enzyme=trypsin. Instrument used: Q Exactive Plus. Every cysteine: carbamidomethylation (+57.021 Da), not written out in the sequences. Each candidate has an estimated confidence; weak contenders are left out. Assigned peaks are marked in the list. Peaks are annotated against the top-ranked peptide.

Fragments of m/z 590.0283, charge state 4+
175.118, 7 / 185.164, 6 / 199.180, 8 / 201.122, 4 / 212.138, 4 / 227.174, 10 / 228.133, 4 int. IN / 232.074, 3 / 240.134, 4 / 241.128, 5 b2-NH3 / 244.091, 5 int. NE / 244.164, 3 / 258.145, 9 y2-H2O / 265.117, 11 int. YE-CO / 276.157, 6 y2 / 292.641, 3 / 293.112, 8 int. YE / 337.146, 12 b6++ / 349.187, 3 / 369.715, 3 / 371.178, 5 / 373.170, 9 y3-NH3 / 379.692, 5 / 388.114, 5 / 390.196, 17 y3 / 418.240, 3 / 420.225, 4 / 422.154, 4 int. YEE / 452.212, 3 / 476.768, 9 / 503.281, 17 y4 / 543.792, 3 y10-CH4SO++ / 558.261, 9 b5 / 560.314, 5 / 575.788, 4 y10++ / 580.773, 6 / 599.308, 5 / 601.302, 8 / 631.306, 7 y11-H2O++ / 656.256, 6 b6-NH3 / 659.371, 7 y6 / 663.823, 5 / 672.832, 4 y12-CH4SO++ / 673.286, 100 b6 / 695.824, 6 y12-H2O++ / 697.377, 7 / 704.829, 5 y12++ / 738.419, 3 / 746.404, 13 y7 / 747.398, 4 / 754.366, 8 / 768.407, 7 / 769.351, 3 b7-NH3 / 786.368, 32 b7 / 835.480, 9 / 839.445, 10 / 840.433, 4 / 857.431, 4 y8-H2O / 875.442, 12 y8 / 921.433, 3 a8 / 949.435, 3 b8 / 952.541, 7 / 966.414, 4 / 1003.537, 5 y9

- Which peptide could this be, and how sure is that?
  TREGNDLYEEM(ox)KESGVINEK (prob. 99%)

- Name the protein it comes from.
  ATP synthase subunit beta, chloroplastic (atpB, A0T0D2), residues 190 to 209.

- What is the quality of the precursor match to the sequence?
  The expected m/z is 590.0286, making the error -0.5 ppm.